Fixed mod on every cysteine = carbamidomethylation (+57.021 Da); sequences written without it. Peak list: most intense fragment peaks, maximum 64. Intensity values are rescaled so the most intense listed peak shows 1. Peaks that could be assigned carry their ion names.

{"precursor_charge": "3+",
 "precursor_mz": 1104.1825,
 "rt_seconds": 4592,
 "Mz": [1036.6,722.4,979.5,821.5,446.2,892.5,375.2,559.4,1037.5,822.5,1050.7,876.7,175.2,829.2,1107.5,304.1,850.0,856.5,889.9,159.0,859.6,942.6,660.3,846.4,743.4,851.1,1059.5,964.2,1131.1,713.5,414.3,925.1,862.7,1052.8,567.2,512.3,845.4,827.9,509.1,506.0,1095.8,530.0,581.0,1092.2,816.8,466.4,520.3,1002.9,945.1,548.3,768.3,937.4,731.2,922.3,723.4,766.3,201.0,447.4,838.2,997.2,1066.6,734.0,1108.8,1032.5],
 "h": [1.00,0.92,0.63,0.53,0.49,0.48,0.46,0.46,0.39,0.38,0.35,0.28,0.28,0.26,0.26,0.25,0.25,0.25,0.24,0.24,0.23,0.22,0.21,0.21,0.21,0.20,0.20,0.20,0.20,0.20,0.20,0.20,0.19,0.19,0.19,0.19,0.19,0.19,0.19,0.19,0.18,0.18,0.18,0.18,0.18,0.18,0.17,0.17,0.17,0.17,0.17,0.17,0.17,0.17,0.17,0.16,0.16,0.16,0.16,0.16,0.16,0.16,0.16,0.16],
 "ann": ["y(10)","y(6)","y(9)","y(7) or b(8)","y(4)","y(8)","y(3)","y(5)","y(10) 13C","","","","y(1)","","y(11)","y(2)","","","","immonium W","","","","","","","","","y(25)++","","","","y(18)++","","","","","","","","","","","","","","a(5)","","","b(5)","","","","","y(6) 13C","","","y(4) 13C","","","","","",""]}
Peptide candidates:
  VTM(+15.99)SLGDTNDPPAAGSGGSWGAASAGSAVYLAAER	90%
Modifications: oxidation on M3
Monoisotopic mass: 3309.5208 Da
Bond coverage: 13 of 34
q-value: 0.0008
Stretches of unproven order: V1-L5, G6-D10, P11-G17, G18-S24, A28-V29

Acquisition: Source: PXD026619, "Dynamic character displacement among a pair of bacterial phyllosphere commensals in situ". The study covers Rhizobium sp. Leaf68 and Sphingomonas sp. Leaf257. The protease here was trypsin. Fragmentation by HCD; spectra measured on Orbitrap Fusion. Expect fragment mass errors of up to 0.5 m/z.